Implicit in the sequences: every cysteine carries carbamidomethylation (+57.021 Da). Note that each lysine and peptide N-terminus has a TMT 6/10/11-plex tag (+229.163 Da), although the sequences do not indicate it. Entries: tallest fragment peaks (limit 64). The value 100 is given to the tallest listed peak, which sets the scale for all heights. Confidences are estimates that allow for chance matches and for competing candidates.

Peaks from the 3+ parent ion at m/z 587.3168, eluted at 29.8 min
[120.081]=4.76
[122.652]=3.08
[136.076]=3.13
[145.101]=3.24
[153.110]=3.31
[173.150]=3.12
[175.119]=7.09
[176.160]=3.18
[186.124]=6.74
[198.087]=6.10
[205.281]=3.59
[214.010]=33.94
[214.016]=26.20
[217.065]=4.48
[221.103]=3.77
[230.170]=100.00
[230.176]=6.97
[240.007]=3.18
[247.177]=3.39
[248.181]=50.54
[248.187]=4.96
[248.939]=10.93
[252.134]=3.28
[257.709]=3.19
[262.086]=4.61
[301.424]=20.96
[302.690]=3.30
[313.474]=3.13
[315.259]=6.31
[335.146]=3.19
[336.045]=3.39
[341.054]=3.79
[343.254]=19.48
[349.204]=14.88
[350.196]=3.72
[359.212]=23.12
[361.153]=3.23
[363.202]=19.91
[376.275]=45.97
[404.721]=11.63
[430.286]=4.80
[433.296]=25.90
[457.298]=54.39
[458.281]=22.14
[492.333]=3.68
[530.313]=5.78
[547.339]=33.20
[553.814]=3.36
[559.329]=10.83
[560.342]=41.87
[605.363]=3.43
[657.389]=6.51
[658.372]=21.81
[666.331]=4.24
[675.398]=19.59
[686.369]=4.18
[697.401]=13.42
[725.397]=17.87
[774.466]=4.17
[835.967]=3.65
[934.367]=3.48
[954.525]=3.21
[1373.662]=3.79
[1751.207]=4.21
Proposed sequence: LNMHM[Oxidation]NVQNGK (99%)
Mods: oxidation on M5
Elemental formula: C68[13C]8H128N20[15N]2O21S2
Mass error: +0.6 ppm
Explained intensity: 54%
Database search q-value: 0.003
Protein's organism: Mus musculus
Precursor neutral mass: 1758.929 Da
Order not shown by the fragments: M3-H4, M5-N6
Peak annotations: 230.170: whole tag | 457.298: b2 | 376.275: y1 | 560.342: a3 | 547.339: y3 | 433.296: y2 | 658.372: y4-17 | 363.202: b4^2+ | 675.398: y4 | 343.254: b1 | 725.397: b4 | 697.401: a4 | 657.389: y4-18 | 315.259: a1 | 530.313: y3-17 | 774.466: y5 | 361.153: internal M[Oxidation]NV

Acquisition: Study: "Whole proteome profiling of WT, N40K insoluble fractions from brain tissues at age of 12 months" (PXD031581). The biological source of the sample is Mus musculus. Conditions of this sample: run type: fraction series; material: hippocampus; time: 12 months of age; extract: RIPA-insoluble fraction (8 M urea, 2% SDS); tmt mix: wild type and N40K transgenic; fraction: 25. Protein cleavage by trypsin. Data were collected with HCD fragmentation on Q Exactive HF.